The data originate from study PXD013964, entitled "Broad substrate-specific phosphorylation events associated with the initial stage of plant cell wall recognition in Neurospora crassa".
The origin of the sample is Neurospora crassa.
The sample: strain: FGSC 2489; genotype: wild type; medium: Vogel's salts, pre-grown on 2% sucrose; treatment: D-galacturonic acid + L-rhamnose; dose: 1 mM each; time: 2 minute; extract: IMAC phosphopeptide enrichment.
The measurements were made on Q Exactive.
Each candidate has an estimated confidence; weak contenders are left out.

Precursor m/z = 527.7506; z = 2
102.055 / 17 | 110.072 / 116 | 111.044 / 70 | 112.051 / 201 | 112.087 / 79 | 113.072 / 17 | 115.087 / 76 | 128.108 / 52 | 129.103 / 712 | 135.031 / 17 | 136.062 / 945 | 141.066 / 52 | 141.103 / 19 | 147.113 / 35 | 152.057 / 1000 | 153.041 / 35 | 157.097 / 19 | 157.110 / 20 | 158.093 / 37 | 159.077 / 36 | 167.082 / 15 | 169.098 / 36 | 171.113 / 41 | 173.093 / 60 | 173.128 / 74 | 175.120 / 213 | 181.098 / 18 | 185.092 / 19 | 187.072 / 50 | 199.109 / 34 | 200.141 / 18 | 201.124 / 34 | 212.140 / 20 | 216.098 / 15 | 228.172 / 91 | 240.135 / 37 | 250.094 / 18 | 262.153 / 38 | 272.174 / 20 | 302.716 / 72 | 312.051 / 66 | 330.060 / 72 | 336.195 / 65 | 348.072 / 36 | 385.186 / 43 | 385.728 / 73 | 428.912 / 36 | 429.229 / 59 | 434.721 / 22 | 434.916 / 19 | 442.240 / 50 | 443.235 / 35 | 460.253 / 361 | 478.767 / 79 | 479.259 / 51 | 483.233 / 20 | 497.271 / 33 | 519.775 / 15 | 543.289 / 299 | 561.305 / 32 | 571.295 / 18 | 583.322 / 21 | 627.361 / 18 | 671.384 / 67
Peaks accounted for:
175.120	y1 +R
262.153	y2 +S
460.253	y4 +PT
385.186	y6++ +KT(ph)
434.721	y7++ +V
187.072	b2 +AD
157.110	y1-H2O
158.093	y1-NH3
442.240	y4-H2O
543.289	y5-H3PO4
671.384	y6-H3PO4
336.195	y6-H3PO4++
385.728	y7-H3PO4++
483.233	y8-H2O++
199.109	b4-NH3++
497.271	b5-H3PO4
159.077	a2
478.767	prec-H3PO4++
112.087	imm. R-NH3
Likeliest peptide: ADVKT(ph)PTSR (0.99)
Modifications: phosphorylation on T5
Chemical formula: C40H72N13O18P
Theoretical neutral mass: 1053.4856 Da
Explained intensity: 27%
Bond coverage: 5 of 8